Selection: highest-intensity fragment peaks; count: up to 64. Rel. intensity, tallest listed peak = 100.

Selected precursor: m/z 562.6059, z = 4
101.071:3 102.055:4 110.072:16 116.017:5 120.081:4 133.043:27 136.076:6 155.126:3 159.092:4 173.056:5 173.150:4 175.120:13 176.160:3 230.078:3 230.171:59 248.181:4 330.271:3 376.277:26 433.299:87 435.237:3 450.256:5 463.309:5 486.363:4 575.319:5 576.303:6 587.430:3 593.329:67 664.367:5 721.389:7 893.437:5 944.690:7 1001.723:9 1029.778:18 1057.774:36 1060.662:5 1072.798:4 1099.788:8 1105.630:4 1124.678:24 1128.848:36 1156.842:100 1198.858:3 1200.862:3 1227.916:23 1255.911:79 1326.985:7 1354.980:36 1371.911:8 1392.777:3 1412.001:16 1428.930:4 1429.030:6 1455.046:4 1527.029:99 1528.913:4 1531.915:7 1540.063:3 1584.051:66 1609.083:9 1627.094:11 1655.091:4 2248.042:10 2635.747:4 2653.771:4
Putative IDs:
1. [TMT6plex]-K[TMT6plex]K[TMT6plex]LVVVGDGAC[Carbamidomethyl]GK[TMT6plex], 99%
Elemental formula: C89[13C]16H183N21[15N]4O25S | Monoisotopic mass: 2246.3956 Da | Precursor error: -0.5 ppm | Explained intensity: 80% | Backbone bonds with an ion: 12 of 12 | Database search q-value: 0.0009 | From protein: Rho-related GTP-binding protein RhoB (RHOB, P62745) | Position in protein: 6-18 | Organism: Homo sapiens
Annotation: immonium C(cam) = 133.043, int GD = 173.056, int GDG = 230.078, intact tag = 230.171, y1 = 376.277, y2 = 433.299, y3-H2O = 575.319, y3-NH3 = 576.303, b1 = 587.430, y3 = 593.329, y4 = 664.367, y5 = 721.389, y7 = 893.437, b2 = 944.690, a3 = 1029.778, b3 = 1057.774, a4 = 1128.848, b4 = 1156.842, a5 = 1227.916, b5 = 1255.911, a6 = 1326.985, b6 = 1354.980, b7 = 1412.001, b8 = 1527.029, b9 = 1584.051, a10 = 1627.094, b10 = 1655.091

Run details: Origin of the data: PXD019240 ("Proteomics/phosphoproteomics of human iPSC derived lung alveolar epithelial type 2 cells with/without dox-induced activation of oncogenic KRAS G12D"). The analysed material came from Homo sapiens. Human iPSC-derived alveolar epithelial type 2 cells (iAEC2s) engineered with a doxycycline-inducible oncogenic KRAS G12D cassette were used to model the earliest events of lung adenocarcinoma initiation. Dox-exposed and vehicle-exposed cells were compared by TMT-labelled deep proteomics and phosphoproteomics; all eight samples were pooled in one TMT set, so every run holds both conditions. Experimental condition: strain: iPSC line with NKX2-1 GFP and SFTPC tdTomato reporters; material: iPSC-derived alveolar epithelial type 2 cells; genotype: doxycycline-inducible KRAS G12D in AAVS1; extract: whole proteome; tmt mix: doxycycline vs vehicle. Proteolytic enzyme: trypsin. The data come from Q Exactive HF-X. Multiply charged fragments may be listed at their singly charged m/z, since the data were charge-deconvoluted.